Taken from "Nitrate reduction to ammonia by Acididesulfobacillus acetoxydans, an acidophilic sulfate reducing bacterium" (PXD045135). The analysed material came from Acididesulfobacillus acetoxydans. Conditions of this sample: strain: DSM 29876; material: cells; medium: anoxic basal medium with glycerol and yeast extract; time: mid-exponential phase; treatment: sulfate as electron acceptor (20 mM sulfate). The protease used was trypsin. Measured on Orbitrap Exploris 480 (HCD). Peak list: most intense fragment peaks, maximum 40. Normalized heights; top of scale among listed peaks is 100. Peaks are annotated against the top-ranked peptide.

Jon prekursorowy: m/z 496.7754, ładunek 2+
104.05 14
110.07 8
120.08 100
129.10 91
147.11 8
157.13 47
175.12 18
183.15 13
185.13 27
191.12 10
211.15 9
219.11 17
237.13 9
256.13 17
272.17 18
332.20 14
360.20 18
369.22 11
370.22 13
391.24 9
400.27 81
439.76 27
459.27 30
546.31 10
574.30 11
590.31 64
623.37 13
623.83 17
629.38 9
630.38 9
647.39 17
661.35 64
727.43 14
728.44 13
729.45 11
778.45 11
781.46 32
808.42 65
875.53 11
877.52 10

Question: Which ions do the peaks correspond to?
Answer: 175.12 y1 +R | 360.20 y3 +AN | 459.27 y4 +V | 590.31 y5 +M | 661.35 y6 +A | 808.42 y7 +F | 185.13 b2 +AL | 332.20 b3 +F | 157.13 a2 | 191.12 internal FA-CO | 219.11 internal FA | 104.05 immonium M | 120.08 immonium F

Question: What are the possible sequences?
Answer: ALFAMVANR
Confidence: secure, 99%

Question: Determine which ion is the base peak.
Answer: The annotation at m/z 120.08 is immonium F, which stands for the immonium ion of phenylalanine.